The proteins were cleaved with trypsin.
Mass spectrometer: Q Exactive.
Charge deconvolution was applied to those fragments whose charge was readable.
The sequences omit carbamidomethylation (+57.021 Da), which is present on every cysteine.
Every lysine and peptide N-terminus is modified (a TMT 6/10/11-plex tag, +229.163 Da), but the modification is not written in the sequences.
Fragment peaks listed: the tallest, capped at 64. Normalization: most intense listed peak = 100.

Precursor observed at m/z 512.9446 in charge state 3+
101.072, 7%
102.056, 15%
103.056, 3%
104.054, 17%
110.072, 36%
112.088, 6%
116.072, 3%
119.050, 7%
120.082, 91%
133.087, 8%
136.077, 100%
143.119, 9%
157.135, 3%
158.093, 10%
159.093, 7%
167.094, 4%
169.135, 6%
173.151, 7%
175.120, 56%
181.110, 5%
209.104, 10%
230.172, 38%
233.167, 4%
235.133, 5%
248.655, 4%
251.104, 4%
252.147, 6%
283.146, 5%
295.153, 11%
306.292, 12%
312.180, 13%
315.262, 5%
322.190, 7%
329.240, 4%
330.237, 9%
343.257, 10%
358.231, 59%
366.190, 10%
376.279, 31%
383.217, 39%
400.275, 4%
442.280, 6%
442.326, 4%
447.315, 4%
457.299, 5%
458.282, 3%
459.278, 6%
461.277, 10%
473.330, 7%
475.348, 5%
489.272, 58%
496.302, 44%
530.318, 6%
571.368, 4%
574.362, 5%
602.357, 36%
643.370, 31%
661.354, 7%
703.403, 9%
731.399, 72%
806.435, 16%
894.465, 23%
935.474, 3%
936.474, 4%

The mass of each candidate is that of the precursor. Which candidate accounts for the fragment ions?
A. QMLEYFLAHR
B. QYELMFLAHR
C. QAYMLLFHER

The answer is A.

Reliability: 0.99
Interpreted peaks: 136.077 is Y immonium, 120.082 is F immonium, 731.399 is b4, 358.231 is b1, 489.272 is b2, 175.120 is y1, 496.302 is y4, 383.217 is y3, 230.172 is intact tag, 110.072 is H immonium, 602.357 is b3, 643.370 is y5, 894.465 is b5, 104.054 is M immonium, 806.435 is y6, 102.056 is E immonium, 312.180 is y2, 295.153 is y2-NH3, 158.093 is y1-NH3, 209.104 is int. AH, 461.277 is a2, 366.190 is y3-NH3, 330.237 is a1, 703.403 is a4, 101.072 is Q immonium, 322.190 is y5^2, 112.088 is R-NH3 immonium, 574.362 is a3, 181.110 is int. AH-CO, 248.655 is y4^2, 935.474 is y7